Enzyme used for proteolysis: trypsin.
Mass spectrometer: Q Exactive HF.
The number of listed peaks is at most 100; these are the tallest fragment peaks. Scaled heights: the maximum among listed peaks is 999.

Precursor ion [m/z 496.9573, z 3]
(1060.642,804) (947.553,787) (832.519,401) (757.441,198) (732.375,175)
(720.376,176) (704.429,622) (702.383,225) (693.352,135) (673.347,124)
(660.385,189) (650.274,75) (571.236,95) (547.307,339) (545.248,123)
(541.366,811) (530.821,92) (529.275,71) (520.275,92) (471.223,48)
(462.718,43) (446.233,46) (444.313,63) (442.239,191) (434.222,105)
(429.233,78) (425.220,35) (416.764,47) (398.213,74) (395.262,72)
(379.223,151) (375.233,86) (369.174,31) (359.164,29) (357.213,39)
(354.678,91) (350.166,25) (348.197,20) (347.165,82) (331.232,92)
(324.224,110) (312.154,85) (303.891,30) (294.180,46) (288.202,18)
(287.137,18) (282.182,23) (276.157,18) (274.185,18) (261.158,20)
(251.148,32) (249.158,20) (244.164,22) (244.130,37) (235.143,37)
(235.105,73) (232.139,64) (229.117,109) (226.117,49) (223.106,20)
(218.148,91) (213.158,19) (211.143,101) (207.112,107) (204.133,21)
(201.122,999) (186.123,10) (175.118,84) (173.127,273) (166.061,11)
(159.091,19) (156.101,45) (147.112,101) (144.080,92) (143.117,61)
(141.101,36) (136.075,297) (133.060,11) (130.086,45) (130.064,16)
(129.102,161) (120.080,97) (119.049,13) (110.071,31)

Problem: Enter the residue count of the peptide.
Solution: Number of residues: 13.

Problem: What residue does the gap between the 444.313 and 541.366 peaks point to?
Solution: Peak-to-peak difference 97.053; matches proline (P), residue mass 97.053.

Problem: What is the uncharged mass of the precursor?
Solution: The neutral mass is 1487.850 Da, from (m/z − 1.00728) × 3.

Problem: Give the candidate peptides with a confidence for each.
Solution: DITVLDKYPLLAK
Confidence: 99%

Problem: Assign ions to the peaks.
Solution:
147.112 y1
218.148 y2
331.232 y3
444.313 y4
541.366 y5
704.429 y6
832.519 y7
416.764 y7^2+
947.553 y8
1060.642 y9
530.821 y9^2+
229.117 b2
429.233 b4
129.102 y1-H2O
130.086 y1-NH3
312.154 b3-H2O
201.122 a2
211.143 int. PL
213.158 int. VL
244.130 int. DK
324.224 int. PLL
357.213 int. LDK
395.262 int. PLLA
520.275 int. LDKY
136.075 Y immonium